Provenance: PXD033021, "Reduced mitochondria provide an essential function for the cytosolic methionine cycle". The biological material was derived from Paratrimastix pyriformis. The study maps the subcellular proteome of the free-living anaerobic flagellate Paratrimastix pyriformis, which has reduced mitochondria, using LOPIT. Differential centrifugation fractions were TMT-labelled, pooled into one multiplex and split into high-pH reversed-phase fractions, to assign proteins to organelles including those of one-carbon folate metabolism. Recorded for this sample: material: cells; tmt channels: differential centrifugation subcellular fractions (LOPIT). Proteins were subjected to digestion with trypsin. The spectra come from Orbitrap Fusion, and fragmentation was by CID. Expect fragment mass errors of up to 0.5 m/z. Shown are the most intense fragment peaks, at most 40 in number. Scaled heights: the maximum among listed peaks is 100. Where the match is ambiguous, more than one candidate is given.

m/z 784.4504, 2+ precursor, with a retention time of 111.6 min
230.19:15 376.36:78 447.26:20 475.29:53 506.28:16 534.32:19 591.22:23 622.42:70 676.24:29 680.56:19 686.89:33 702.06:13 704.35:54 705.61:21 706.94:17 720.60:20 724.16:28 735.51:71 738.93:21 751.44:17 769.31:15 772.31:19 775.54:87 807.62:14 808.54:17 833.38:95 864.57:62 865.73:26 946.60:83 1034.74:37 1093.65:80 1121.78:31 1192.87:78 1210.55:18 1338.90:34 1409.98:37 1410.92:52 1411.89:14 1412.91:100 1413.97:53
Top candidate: (tmt)-GC(cam)SGIELFVK(tmt)
Certainty: 0.99
Mods: a TMT 6/10/11-plex tag on the N-terminus, carbamidomethylation on C2 and a TMT 6/10/11-plex tag on K10
Formula: C65[13C]8H120N14[15N]2O19S
Monoisotopic mass: 1566.8845 Da
Explained intensity: 62%
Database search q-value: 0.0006
Neutral mass: 1566.886 Da
Ions assigned:
- 376.36: y1
- 475.29: y2
- 622.42: y3
- 735.51: y4
- 864.57: y5
- 1034.74: y7
- 1121.78: y8
- 447.26: b2
- 534.32: b3
- 591.22: b4
- 704.35: b5
- 833.38: b6
- 946.60: b7
- 1093.65: b8
- 1192.87: b9
- 506.28: a3
- 775.54: prec-H2O 2+
- 865.73: y5 13C